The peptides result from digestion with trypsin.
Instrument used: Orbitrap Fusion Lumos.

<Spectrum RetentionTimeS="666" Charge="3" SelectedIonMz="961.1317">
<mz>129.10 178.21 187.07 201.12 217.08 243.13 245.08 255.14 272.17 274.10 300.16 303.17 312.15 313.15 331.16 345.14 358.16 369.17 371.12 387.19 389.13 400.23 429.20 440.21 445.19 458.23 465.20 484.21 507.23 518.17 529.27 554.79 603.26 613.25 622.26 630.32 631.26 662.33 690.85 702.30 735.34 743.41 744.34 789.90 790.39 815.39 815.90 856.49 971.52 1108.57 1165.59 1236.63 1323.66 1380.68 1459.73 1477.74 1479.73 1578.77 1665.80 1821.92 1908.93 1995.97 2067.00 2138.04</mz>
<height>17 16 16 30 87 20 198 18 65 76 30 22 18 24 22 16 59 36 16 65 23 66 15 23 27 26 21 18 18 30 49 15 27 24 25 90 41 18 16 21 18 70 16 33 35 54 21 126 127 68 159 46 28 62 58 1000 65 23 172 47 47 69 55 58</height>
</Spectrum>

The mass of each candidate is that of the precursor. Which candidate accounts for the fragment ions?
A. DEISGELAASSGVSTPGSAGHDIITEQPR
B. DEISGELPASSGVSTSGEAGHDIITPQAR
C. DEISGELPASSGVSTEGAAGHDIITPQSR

DEISGELAASSGVSTPGSAGHDIITEQPR, candidate A. The number of matched b and y ions is 30 for A, 6 for B and 6 for C.

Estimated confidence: confident, 99%
Ions assigned: y2 272.17; y3 400.23; y4 529.27; y5 630.32; y6 743.41; y7 856.49; y8 971.52; y9 1108.57; y9(2+) 554.79; y10 1165.59; y11 1236.63; y12 1323.66; y12(2+) 662.33; y13 1380.68; y13(2+) 690.85; y14 1477.74; y15 1578.77; y15(2+) 789.90; y16 1665.80; y18 1821.92; y19 1908.93; y20 1995.97; y21 2067.00; y22 2138.04; b2 245.08; b3 358.16; b4 445.19; b6 631.26; b7 744.34; b8 815.39; y2-NH3 255.14; y14-H2O 1459.73; b5-H2O 484.21; b6-H2O 613.25; a2 217.08; a6 603.26; GE internal 187.07; IS internal 201.12; EI internal 243.13; SGE internal 274.10; GEL internal 300.16; PGSA internal 313.15; SSGV internal 331.16; EISG internal 387.19; PGSAGH internal 507.23